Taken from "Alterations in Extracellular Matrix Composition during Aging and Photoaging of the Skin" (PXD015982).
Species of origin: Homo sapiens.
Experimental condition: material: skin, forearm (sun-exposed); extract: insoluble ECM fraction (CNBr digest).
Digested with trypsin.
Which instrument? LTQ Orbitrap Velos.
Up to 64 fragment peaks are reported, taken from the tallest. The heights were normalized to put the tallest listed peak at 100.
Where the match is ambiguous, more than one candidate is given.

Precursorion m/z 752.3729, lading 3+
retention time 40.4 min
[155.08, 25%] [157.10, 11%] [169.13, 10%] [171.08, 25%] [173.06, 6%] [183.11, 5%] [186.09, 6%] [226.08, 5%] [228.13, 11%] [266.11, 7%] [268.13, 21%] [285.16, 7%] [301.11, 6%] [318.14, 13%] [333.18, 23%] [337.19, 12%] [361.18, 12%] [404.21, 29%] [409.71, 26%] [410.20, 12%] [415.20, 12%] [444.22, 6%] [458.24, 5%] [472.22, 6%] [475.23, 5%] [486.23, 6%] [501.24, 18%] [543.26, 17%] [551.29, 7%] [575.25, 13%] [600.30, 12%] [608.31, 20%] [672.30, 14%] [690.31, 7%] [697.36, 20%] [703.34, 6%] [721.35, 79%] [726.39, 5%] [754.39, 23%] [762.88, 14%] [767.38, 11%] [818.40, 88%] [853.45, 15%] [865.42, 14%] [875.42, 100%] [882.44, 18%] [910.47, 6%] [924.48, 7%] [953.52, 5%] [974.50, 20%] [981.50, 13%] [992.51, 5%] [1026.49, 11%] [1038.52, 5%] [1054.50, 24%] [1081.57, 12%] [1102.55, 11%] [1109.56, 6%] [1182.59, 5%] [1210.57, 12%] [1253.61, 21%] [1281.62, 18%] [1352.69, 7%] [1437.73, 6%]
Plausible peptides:
* GDQGPVGRTGEVGAVGPP[Oxidation]GFAGEK (strong)
Mods: oxidation on P18; Elemental formula: C96H151N29O34; Monoisotopic mass: 2254.0978 Da; Matched intensity: 68%; Backbone bonds with an ion: 14 of 23; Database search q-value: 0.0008; Taxon: Homo sapiens; Precursor neutral mass: 2254.097 Da
Annotated peaks:
[155.08, 25%] [int. GP] [157.10, 11%] [int. VG] [169.13, 10%] [?] [171.08, 25%] [int. P[Oxidation]G] [173.06, 6%] [b(2)] [183.11, 5%] [?] [186.09, 6%] [int. QG] [226.08, 5%] [?] [228.13, 11%] [int. VGA] [266.11, 7%] [?] [268.13, 21%] [int. GPP[Oxidation]] [285.16, 7%] [int. GAVG] [301.11, 6%] [b(3)] [318.14, 13%] [int. P[Oxidation]GF] [333.18, 23%] [y(3)] [337.19, 12%] [?] [361.18, 12%] [y(7)++] [404.21, 29%] [y(4)] [409.71, 26%] [y(8)++] [410.20, 12%] [?] [415.20, 12%] [int. PP[Oxidation]GF] [444.22, 6%] [int. RTGE] [458.24, 5%] [?] [472.22, 6%] [?] [475.23, 5%] [?] [486.23, 6%] [?] [501.24, 18%] [?] [543.26, 17%] [y(12)-NH3++] [551.29, 7%] [y(5)] [575.25, 13%] [int. P[Oxidation]GFAGE] [600.30, 12%] [?] [608.31, 20%] [y(6)] [672.30, 14%] [?] [690.31, 7%] [?] [697.36, 20%] [?] [703.34, 6%] [y(7)-H2O] [721.35, 79%] [y(7)] [726.39, 5%] [?] [754.39, 23%] [?] [762.88, 14%] [?] [767.38, 11%] [b(8)] [818.40, 88%] [y(8)] [853.45, 15%] [?] [865.42, 14%] [?] [875.42, 100%] [y(9)] [882.44, 18%] [?] [910.47, 6%] [?] [924.48, 7%] [?] [953.52, 5%] [?] [974.50, 20%] [y(10)] [981.50, 13%] [?] [992.51, 5%] [?] [1026.49, 11%] [a(11)] [1038.52, 5%] [?] [1054.50, 24%] [b(11)] [1081.57, 12%] [?] [1102.55, 11%] [y(12)] [1109.56, 6%] [?] [1182.59, 5%] [a(13)] [1210.57, 12%] [b(13)] [1253.61, 21%] [?] [1281.62, 18%] [b(14)] [1352.69, 7%] [?] [1437.73, 6%] [b(16)]